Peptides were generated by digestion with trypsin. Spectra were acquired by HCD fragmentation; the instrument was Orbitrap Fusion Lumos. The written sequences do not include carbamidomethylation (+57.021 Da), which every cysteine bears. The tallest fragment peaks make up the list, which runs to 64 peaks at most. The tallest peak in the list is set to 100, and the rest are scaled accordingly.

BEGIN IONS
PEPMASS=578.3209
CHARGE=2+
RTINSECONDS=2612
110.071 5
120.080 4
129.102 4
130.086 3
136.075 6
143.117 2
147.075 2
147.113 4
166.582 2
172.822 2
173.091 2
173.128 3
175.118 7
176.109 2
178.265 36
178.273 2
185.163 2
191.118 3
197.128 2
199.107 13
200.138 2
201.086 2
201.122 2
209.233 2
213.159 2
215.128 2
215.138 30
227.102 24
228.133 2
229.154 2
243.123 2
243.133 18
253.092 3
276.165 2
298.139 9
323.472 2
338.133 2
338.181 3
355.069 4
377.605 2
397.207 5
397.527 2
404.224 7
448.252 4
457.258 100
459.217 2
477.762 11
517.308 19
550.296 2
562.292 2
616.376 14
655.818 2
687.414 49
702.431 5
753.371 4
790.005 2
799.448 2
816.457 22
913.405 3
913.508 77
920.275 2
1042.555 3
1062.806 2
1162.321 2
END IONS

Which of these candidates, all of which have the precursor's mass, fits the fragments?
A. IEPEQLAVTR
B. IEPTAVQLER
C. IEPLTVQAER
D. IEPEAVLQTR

Answer: D

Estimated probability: 0.99
Labelled peaks: 457.258 -> y8++; 913.508 -> y8+; 687.414 -> y6+; 215.138 -> a2+; 227.102 -> internal EP; 816.457 -> y7+; 517.308 -> y4+; 243.133 -> b2+; 616.376 -> y5+; 199.107 -> internal EP-CO; 298.139 -> internal PEA; 175.118 -> y1+; 404.224 -> y3+; 397.207 -> internal PEAV; 448.252 -> y8-H2O++; 1042.555 -> y9+; 276.165 -> y2+; 185.163 -> internal VL-CO; 201.086 -> internal EA; 213.159 -> internal VL; 173.091 -> internal EA-CO